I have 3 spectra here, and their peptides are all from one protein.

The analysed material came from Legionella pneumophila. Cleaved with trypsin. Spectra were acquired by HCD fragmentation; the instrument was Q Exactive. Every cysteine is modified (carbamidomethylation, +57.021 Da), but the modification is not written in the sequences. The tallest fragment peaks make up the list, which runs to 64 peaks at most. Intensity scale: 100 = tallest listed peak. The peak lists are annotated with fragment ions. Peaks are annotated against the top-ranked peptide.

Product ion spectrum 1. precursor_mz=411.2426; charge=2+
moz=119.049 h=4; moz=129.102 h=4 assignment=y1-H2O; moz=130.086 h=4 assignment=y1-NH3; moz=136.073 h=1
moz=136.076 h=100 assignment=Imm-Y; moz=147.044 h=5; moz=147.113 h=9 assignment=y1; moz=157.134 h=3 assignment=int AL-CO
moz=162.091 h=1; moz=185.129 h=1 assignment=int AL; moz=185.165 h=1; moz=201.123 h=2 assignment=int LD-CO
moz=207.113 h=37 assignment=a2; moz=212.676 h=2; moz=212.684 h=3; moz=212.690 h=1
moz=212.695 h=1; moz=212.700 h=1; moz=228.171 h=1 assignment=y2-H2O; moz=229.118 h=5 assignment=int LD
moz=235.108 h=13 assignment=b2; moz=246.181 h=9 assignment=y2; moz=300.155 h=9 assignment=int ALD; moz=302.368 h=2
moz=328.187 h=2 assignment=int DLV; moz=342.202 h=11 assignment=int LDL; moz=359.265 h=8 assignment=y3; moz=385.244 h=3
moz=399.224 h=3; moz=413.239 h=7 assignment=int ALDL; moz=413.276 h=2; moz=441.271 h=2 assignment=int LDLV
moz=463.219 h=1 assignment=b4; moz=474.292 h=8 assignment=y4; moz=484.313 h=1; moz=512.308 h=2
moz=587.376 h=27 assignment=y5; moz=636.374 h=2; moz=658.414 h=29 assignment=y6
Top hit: YALDLVK
Confidence: firm

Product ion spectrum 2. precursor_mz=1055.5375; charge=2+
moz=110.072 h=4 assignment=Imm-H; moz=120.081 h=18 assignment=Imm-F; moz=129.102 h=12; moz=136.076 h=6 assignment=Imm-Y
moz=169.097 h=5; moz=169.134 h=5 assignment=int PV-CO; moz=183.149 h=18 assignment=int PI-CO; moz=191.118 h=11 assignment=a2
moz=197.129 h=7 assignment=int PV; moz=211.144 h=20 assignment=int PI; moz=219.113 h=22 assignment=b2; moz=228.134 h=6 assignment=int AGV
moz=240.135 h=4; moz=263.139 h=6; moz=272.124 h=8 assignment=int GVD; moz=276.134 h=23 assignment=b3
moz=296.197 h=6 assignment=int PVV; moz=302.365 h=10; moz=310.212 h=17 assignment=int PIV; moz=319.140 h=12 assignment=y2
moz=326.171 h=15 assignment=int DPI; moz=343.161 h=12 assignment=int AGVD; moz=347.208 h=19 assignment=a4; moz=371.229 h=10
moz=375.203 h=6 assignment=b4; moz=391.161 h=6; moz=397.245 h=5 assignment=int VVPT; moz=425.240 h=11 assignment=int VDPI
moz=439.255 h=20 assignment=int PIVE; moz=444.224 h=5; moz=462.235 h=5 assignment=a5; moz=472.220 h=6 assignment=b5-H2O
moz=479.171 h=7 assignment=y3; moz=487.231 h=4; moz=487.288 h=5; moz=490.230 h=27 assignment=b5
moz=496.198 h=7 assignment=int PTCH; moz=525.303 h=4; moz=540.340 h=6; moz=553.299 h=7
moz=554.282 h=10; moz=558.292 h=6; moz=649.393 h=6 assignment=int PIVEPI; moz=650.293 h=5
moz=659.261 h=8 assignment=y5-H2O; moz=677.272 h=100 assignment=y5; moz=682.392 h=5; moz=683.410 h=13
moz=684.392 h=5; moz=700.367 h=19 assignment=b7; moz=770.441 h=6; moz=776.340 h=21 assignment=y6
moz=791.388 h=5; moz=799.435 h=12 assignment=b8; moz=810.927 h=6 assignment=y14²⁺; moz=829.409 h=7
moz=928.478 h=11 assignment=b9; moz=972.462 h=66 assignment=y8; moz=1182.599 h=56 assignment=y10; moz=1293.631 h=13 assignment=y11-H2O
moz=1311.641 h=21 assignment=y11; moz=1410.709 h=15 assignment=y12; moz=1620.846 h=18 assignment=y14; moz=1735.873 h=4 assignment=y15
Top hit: FAGVDPIVEPIPVVPTCHY
Confidence: firm

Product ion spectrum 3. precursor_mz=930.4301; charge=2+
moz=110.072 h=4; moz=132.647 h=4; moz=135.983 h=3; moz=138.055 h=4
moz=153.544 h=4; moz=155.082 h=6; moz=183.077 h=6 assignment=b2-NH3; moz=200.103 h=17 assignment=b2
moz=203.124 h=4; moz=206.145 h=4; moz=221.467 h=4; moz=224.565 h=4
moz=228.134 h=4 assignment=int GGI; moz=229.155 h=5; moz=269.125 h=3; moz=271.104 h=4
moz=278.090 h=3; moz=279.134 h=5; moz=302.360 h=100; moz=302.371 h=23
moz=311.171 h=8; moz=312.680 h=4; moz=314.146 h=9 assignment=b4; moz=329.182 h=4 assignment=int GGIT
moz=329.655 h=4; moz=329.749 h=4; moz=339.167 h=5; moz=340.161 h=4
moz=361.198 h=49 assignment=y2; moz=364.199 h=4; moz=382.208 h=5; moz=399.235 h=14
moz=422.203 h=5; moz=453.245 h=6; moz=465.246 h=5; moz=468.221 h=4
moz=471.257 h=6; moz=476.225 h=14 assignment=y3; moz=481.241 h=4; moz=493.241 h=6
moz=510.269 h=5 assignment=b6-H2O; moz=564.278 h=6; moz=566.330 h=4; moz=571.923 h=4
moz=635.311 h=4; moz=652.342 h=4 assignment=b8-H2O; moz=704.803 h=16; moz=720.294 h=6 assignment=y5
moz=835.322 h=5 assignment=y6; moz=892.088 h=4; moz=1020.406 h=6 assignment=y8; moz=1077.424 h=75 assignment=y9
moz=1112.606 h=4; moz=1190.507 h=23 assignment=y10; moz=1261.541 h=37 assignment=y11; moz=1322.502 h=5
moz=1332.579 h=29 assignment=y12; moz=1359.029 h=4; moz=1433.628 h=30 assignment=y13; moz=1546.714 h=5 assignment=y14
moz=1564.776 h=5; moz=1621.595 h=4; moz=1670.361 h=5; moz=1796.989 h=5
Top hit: AQGGITAALGNADEDDWR
Confidence: firm

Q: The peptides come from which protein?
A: Succinate dehydrogenase flavoprotein subunit (sdhA, A0AAN5KTJ4).

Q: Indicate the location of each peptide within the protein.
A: AQGGITAALGNADEDDWR (49-66), YALDLVK (165-171), FAGVDPIVEPIPVVPTCHY (337-355).

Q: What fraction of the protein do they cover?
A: 7% of the protein: 44 of 589 residues.